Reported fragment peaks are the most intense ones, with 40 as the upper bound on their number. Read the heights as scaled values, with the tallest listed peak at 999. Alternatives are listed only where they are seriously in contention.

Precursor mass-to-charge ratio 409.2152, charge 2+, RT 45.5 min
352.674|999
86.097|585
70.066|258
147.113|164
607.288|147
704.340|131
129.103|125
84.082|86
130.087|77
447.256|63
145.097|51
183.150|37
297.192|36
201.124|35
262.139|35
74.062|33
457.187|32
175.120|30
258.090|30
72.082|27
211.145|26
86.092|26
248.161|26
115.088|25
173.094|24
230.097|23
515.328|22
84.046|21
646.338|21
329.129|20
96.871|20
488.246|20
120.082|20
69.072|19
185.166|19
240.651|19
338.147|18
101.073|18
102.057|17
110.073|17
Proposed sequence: IPC[Carbamidomethyl]AQTK
Chance of being right: 0.99
Runners-up: nothing close
Modified residues: carbamidomethylation on C3; Error: -0.6 ppm; Intensity explained: 84%; Cleavages seen: 5 of 6; Measured neutral mass: 816.416 Da; Order not shown by the fragments: A4-Q5
Matched peaks: y6^2+ 352.674 | immonium L/I 86.097 | immonium P 70.066 | y1 147.113 | y5 607.288 | y6 704.340 | y1-H2O 129.103 | immonium K-NH3 84.082 | y1-NH3 130.087 | y4 447.256 | a2 183.150 | int PC[Carbamidomethyl]AQ 457.187 | int PC[Carbamidomethyl] 258.090 | b2 211.145 | y2 248.161 | int PC[Carbamidomethyl]-CO 230.097 | int PC[Carbamidomethyl]A 329.129 | immonium Q 101.073

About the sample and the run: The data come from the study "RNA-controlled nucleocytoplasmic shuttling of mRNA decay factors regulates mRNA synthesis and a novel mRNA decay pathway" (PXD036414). Derived from Saccharomyces cerevisiae. Recorded for this sample: treatment: anti-FLAG pull-down (bait Xrn1-FLAG); extract: SDS-PAGE in-gel tryptic digest. For digestion, trypsin was used. Fragmentation by HCD; spectra measured on Q Exactive.